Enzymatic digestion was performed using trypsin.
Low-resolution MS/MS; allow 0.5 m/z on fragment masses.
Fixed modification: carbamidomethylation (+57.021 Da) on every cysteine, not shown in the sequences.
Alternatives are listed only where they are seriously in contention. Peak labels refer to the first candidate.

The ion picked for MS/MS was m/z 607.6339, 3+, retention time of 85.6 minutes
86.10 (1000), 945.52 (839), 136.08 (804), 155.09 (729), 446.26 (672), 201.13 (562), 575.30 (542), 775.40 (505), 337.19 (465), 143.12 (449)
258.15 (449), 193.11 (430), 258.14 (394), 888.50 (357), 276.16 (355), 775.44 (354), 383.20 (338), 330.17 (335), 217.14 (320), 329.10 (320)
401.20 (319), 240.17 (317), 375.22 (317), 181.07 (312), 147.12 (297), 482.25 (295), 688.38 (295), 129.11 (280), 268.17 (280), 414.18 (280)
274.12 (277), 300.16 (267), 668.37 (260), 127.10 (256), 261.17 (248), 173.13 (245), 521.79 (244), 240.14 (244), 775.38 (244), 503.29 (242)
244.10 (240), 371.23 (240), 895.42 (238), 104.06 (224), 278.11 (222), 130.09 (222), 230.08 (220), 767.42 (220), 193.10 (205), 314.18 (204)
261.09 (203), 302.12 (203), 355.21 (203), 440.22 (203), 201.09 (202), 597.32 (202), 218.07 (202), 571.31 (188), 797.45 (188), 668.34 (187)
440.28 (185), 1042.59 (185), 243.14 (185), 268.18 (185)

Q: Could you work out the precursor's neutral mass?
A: Mass (neutral) 1819.880 Da, computed as (m/z − 1.00728) × 3.

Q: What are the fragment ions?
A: immonium L/I (86.10); y4 (446.26); y5 (575.30); y13(2+) (775.40); b3(2+) (193.11); y1 (147.12); b11(2+) (688.38); y1-H2O (129.11); y2 (261.17); a2 or y2-NH3 (244.10); y3-H2O (314.18); y7(2+) (440.22); y2-H2O (243.14)

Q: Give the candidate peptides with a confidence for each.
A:
1) DRLSDLENRFENANK (85%)
2) other (15%)

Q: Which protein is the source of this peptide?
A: PZ8b (BB406_05535, A0AAE5P049, Helicobacter pylori), residues 9 to 23 (other genes whose proteins hold it: 18).

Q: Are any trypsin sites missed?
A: Yes; the enzyme missed 2, after R2 and R9.

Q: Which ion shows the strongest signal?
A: m/z 86.10 corresponds to immonium L/I, i.e. the immonium ion of leucine or isoleucine.